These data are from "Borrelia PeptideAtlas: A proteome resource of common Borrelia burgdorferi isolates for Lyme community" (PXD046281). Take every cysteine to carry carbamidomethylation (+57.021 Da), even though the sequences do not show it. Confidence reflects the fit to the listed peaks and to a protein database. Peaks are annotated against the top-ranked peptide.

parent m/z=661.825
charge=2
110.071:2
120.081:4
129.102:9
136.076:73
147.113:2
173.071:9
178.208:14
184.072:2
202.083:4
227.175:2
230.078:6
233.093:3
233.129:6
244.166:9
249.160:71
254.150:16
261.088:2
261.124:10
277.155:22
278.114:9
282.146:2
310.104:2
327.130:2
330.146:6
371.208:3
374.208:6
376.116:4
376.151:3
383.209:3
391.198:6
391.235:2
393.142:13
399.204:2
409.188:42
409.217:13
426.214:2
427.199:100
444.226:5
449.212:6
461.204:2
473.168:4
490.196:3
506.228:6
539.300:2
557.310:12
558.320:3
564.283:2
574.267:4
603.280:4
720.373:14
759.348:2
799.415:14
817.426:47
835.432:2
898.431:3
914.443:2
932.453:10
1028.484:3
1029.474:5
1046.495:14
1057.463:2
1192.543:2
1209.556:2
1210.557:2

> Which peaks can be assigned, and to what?
136.08: imm Y; 817.43: y6; 277.16: y2-NH3; 799.42: y6-H2O; 720.37: b6; 409.22: y6++; 932.45: y7; 278.11: b2; 506.23: b4; 391.20: b3; 1029.47: b8; 120.08: imm F; 914.44: y7-H2O; 261.09: b2-NH3

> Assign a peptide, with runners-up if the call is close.
NYLN(deam)TLKT(ph)KF
P(correct): 0.95

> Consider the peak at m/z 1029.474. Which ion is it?
m/z 1029.474, ion b8, the first 8 residues (NYLNTLKT), charge 1+.

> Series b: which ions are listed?
b2, b3, b4, b6 and b8.